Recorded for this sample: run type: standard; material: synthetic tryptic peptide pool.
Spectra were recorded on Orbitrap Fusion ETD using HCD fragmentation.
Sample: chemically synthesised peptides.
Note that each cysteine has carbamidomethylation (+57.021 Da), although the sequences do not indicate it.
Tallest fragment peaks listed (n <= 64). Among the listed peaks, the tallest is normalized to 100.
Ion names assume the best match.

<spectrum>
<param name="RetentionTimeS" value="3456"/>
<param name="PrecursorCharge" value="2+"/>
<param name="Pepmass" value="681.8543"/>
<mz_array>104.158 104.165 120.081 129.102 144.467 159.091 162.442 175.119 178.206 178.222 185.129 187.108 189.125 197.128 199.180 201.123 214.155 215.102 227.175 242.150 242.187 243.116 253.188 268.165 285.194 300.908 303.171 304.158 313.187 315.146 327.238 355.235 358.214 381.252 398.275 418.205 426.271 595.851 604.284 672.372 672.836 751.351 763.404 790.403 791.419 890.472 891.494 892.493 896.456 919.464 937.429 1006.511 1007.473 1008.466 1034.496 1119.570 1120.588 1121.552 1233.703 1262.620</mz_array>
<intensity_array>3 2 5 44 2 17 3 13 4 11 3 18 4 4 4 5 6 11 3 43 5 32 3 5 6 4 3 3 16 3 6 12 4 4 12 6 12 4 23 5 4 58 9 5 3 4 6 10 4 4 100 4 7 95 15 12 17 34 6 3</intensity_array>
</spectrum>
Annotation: 937.429 is y6; 1008.466 is y7; 751.351 is y5; 242.150 is b3; 1121.552 is y8; 604.284 is y4; 159.091 is imm. W; 175.119 is y1; 355.235 is b4; 426.271 is b5; 398.275 is a5; 327.238 is a4; 214.155 is a3; 418.205 is y3; 120.081 is imm. F; 199.180 is internal IL-CO; 185.129 is internal LA; 227.175 is internal IL; 304.158 is y2
Call: AGILAWFWNER (0.99)
Mods: none
Share of listed intensity explained: 59%
Residues the ladder does not order: A1-I3